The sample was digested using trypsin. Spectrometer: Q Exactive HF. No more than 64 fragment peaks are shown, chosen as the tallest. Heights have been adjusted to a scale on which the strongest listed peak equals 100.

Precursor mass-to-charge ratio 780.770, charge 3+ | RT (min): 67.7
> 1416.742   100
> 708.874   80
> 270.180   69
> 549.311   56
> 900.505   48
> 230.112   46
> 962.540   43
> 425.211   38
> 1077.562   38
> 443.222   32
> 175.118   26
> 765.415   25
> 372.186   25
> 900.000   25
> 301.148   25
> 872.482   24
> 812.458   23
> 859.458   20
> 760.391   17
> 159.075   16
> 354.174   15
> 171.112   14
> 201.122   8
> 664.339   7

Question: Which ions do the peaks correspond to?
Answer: y1 = 175.118, y5 = 549.311, y6 = 664.339, y9 = 962.540, y10 = 1077.562, y13 = 1416.742, y13++ = 708.874, y14++ = 765.415, y17++ = 900.000, b2 = 159.075, b3 = 230.112, b4 = 301.148, b5 = 372.186, b6 = 443.222, y7-NH3 = 760.391, b5-H2O = 354.174, b6-H2O = 425.211, int. AV = 171.112, int. VGL = 270.180, y17++ 13C = 900.505

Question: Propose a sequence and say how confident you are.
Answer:
  TGAAAAVGLVLPELN[+0.9840]GKLDGFAVR [confident]